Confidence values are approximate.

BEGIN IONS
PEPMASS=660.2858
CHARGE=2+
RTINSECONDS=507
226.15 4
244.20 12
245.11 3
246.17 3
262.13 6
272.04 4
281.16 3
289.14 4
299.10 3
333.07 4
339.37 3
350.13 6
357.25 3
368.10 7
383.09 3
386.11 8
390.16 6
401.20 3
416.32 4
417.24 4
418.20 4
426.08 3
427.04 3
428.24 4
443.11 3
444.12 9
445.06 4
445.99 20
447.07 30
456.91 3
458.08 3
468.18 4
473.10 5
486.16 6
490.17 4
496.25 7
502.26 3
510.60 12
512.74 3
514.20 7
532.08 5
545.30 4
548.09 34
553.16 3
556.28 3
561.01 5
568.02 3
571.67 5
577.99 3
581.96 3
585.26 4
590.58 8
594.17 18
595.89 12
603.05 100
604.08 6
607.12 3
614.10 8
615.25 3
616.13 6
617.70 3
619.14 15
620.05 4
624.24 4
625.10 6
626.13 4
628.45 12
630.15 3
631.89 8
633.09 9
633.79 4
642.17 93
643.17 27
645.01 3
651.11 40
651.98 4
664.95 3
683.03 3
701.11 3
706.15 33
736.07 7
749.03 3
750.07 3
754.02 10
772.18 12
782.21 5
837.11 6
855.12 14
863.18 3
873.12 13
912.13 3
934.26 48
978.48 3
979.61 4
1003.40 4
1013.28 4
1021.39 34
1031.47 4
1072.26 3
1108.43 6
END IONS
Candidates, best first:
* GGPSSC[Nethylmaleimide]SATGTNR | 99%
Calculated mass: 1318.5572 Da
Mass error: -0.1 ppm
Share of listed intensity explained: 48%
Source protein: Protease 1 (P15636)
Species: Achromobacter lyticus
Precursor neutral mass: 1318.557 Da
Peptide ends: one end was not made by the enzyme
Order not fixed by the main ion series: P3-S4, N12-R13
Peak identities: 603.05 [y11(2+)]; 934.26 [y8]; 651.11 [precursor-18(2+)]; 1021.39 [y9]; 548.09 [y5]; 706.15 [y7]; 447.07 [y4]; 594.17 [y11-18(2+)]; 619.14 [y6]; 855.12 [b9-18]; 873.12 [b9]; 772.18 [b8]; 754.02 [b8-18]; 614.10 [b6]; 386.11 [b5]; 368.10 [b5-18]; 390.16 [y3]; 289.14 [y2]; 1013.28 [b11-18]; 620.05 [y6 M+1]; 272.04 [y2-17]; 615.25 [b6 M+1]; 701.11 [b7]

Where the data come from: Digestion of the proteins employed trypsin. Peptides were fragmented with CID and the spectra were recorded on Orbitrap Fusion Lumos. The fragment scans are low resolution (about ±0.5 m/z).